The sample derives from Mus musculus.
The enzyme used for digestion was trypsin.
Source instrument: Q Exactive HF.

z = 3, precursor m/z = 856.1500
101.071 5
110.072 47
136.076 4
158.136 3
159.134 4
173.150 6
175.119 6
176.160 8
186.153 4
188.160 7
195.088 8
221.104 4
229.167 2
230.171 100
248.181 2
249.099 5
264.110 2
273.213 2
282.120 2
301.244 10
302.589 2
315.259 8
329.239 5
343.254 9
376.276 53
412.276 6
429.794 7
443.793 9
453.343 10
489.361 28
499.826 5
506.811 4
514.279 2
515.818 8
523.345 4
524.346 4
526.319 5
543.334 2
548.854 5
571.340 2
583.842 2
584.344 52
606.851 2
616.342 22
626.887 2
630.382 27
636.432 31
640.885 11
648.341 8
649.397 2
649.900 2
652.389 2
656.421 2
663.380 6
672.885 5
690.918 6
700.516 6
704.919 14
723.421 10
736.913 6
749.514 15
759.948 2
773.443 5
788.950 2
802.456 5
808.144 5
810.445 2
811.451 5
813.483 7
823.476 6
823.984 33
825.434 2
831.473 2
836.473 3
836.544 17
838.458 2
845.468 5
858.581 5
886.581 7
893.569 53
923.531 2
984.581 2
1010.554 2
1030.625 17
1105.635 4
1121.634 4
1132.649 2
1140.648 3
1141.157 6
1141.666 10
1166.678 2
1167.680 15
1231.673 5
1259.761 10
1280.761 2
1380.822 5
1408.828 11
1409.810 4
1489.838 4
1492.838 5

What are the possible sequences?
1. (tmt)-LK(tmt)GEM(ox)M(ox)DLQHGSLFLK(tmt)	99%

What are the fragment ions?
376.276 y1+; 489.361 y2+; 636.432 y3+; 749.514 y4+; 836.544 y5+; 893.569 y6+; 1030.625 y7+; 515.818 y7++; 343.254 b1+; 700.516 b2+; 886.581 b4+; 443.793 b4++; 648.341 b7++; 506.811 y7-H2O++; 1141.666 y8-NH3+; 571.340 y8-NH3++; 1231.673 b7-CH4SO+; 315.259 a1+; 858.581 a4+; 264.110 HGS-H2O internal; 282.120 HGS internal; 101.071 immonium Q; 110.072 immonium H; 230.171 whole tag